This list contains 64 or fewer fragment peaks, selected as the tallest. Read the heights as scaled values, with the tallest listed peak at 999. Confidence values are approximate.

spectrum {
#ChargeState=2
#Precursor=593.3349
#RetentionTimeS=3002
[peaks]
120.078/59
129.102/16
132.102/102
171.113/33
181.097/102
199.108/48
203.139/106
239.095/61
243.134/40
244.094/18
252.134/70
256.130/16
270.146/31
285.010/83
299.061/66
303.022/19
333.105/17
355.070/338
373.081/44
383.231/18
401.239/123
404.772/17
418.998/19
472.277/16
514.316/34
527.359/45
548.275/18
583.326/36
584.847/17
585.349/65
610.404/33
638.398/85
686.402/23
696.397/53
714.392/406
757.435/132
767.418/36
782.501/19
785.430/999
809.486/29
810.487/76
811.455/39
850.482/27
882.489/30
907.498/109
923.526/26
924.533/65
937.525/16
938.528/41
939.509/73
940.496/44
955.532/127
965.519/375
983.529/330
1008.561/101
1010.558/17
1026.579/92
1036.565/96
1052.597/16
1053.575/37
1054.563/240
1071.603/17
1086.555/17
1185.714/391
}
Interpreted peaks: {"785.430": "b(7)", "714.392": "b(6)", "965.519": "b(9)-H2O", "983.529": "b(9)", "1054.563": "b(10)", "757.435": "a(7)", "955.532": "a(9)", "401.239": "y(4)", "203.139": "y(2)", "181.097": "internal PT-H2O", "132.102": "y(1)", "1036.565": "b(10)-H2O", "252.134": "internal APT-H2O", "585.349": "b(5)", "120.078": "Imm-F", "199.108": "internal PT", "767.418": "b(7)-H2O", "514.316": "b(4)", "171.113": "internal PT-CO", "270.146": "internal APT", "882.489": "b(8)", "686.402": "a(6)", "383.231": "y(4)-H2O", "472.277": "y(5)"}
Peptide call: RPLFAEAPTAL
Conf.: 50%
Lower-ranked matches: RPFLAEAPTAL (prob. 25%)

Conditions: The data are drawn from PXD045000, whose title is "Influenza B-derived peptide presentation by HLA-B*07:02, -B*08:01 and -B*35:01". Organism(s): Homo sapiens. The sample: strain: C1R.B*07:02; material: B-lymphoblastoid cells; genotype: transfected with HLA-B*07:02; treatment: uninfected; extract: HLA class I peptides immunopurified with W6/32 antibody; fraction: pool 3. Sample preparation did not include digestion with a protease. Spectra were acquired on Q Exactive.